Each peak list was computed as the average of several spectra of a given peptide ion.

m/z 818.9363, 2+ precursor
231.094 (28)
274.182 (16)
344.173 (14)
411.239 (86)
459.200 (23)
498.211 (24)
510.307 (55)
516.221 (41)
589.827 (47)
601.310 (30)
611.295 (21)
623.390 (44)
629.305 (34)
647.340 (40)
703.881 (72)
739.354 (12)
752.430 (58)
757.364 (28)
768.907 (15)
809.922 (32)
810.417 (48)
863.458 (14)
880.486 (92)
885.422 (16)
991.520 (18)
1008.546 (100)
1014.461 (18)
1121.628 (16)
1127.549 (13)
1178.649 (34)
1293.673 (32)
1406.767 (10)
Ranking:
  TEIDGLQQELVHVR | 0.99
PTMs: none | Monoisotopic mass: 1635.8580 Da | Matched intensity: 99% | Bonds covered: 11 of 13
Interpreted peaks: 274.182 -> y2; 411.239 -> y3; 510.307 -> y4; 623.390 -> y5; 752.430 -> y6; 880.486 -> y7; 1008.546 -> y8; 1121.628 -> y9; 1178.649 -> y10; 589.827 -> y10^2; 1293.673 -> y11; 647.340 -> y11^2; 1406.767 -> y12; 703.881 -> y12^2; 231.094 -> b2; 344.173 -> b3; 459.200 -> b4; 516.221 -> b5; 629.305 -> b6; 757.364 -> b7; 885.422 -> b8; 1014.461 -> b9; 1127.549 -> b10; 863.458 -> y7-17; 991.520 -> y8-17; 498.211 -> b5-18; 611.295 -> b6-18; 739.354 -> b7-18; 601.310 -> a6; 809.922 -> parent-18^2; 810.417 -> parent-17^2

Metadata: Material from Zea mays was analysed. Which fragmentation method? CID.